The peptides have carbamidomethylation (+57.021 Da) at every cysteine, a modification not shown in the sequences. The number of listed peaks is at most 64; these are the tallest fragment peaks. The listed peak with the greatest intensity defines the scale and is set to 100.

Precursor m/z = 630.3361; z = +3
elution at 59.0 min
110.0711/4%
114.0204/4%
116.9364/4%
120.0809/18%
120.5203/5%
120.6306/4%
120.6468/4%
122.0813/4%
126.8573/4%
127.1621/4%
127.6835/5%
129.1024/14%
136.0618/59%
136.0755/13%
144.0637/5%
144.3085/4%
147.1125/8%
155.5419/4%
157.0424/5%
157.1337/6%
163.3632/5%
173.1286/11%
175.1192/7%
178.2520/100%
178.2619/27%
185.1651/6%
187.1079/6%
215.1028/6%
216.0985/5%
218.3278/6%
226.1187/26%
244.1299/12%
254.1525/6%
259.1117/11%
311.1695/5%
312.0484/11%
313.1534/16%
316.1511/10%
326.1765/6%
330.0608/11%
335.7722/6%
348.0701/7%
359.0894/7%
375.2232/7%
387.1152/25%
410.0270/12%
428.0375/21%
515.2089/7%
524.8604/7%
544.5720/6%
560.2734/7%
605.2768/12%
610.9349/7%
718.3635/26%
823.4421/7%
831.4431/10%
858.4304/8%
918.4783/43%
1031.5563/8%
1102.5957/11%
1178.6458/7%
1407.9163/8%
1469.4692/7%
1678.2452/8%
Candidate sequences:
1. VDTMIVQAISLLDDLDK	very high
Molecular formula: C82H141N19O29S; Calculated mass: 1887.9863 Da; Precursor error: +0.1 ppm; Bond coverage: 11 of 16; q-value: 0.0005; Neutral mass: 1887.986 Da
What each peak is: y1-H2O at 129.1024; y1 at 147.1125; a2 at 187.1079; b2 at 215.1028; y2-H2O at 244.1299; b3 at 316.1511; y3 at 375.2232; b5 at 560.2734; y5 at 605.2768; y6 at 718.3635; y7 at 831.4431; b8 at 858.4304; y8 at 918.4783; y9 at 1031.5563; y10 at 1102.5957

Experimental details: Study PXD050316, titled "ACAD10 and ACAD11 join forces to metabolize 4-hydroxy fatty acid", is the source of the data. The sample is from Homo sapiens. Sample details: material: cell lysate affinity pull-down; extract: anti-HA pull-down. Protease for the digest: trypsin. Spectra were acquired by HCD fragmentation; the instrument was Orbitrap Fusion Lumos.